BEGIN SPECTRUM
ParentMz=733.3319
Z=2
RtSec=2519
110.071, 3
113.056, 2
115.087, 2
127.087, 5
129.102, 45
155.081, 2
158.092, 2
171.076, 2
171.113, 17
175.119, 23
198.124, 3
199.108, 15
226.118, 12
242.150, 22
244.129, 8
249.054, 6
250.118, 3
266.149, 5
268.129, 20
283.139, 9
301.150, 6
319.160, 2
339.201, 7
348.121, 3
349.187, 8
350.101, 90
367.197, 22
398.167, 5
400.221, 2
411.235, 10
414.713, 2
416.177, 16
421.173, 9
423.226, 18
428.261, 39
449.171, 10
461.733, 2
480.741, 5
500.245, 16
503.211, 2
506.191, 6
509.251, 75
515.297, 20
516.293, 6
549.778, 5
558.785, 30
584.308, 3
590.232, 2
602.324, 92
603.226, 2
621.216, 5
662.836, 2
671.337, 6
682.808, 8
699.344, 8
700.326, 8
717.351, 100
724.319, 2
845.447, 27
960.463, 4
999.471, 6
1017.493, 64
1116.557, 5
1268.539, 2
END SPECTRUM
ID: TPC[Trioxidation]VGDKDSSPGVR, fairly high
Elemental formula: C57H96N18O25S
Theoretical neutral mass: 1464.6515 Da
Precursor mass error: -1.5 ppm
Share of listed intensity explained: 79%
Backbone bonds with an ion: 11 of 13
Protein: Aggrecan core protein (ACAN, P16112)
Neutral mass: 1464.649 Da
Stretches of unproven order: P11-V13
Explained peaks:
mz,ion
175.119,y1
428.261,y4
515.297,y5
602.324,y6
717.351,y7
845.447,y8
423.226,y8^2
480.741,y9^2
1017.493,y10
509.251,y10^2
1116.557,y11
558.785,y11^2
682.808,y13^2
199.108,b2
350.101,b3
449.171,b4
506.191,b5
621.216,b6
158.092,y1-NH3
411.235,y4-NH3
584.308,y6-H2O
699.344,y7-H2O
700.326,y7-NH3
414.713,y8-NH3^2
500.245,y10-H2O^2
549.778,y11-H2O^2
171.113,a2
421.173,a4
724.319,p-H2O^2
127.087,PG-CO internal
155.081,PG internal
244.129,DK internal
249.054,PC[Trioxidation] internal
301.150,GDK internal
348.121,PC[Trioxidation]V internal
400.221,VGDK internal
416.177,GDKD internal

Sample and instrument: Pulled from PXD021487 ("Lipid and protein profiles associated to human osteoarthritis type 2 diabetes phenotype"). In terms of species, the sample is from Homo sapiens. Cartilage proteins digested with trypsin; peptides trapped and separated on a PepMap C18 nano column (180 min acetonitrile gradient), Q Exactive positive mode DDA top-10; label-free quantification in Proteome Discoverer 2.2. Proteolytic enzyme: trypsin. Note that the data were acquired on Q Exactive with HCD fragmentation.